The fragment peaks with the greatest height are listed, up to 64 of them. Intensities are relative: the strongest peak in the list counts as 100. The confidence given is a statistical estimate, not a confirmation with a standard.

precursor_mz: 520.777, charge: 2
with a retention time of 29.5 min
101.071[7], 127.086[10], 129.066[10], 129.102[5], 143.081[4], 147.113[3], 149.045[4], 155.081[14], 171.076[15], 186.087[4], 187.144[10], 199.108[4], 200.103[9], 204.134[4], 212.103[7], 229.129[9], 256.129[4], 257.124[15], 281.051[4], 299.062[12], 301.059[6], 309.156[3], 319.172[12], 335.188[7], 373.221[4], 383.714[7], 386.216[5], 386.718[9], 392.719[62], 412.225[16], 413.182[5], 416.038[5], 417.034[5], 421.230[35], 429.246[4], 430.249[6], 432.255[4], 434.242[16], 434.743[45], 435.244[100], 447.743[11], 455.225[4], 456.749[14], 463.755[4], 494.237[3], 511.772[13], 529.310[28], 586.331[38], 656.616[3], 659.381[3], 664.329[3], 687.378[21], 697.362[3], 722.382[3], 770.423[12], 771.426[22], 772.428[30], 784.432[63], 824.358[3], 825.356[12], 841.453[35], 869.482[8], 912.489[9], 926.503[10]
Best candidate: GAAGPTGPIGSR
Confidence: firm
Also possible: nothing close
PTMs: none; Molecular formula: C43H73N15O15; Calculated mass: 1039.5411 Da; Share of listed intensity explained: 54%; Measured neutral mass: 1039.539 Da; Specificity: one end was not made by the enzyme
Peaks accounted for:
784.432,y8
392.719,y8++
586.331,y6
841.453,y9
421.230,y9++
529.310,y5
687.378,y7
412.225,y9-H2O++
257.124,b4
155.081,internal-GP
456.749,y10++
511.772,prec-H2O++
319.172,y3
447.743,y10-H2O++
129.066,b2
127.086,internal-GP-CO
200.103,b3
229.129,a4
912.489,y10
383.714,y8-H2O++
101.071,a2
335.188,y7-H2O++
143.081,internal-AA
199.108,internal-PT
432.255,y4
256.129,internal-GPT
455.225,b6
722.382,b9
494.237,b7-H2O

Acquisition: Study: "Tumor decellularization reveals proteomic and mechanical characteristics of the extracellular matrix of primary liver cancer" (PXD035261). Sampled organism(s): Homo sapiens. Digestion was done with trypsin. Spectra were acquired by HCD fragmentation; the instrument was Orbitrap Fusion Lumos.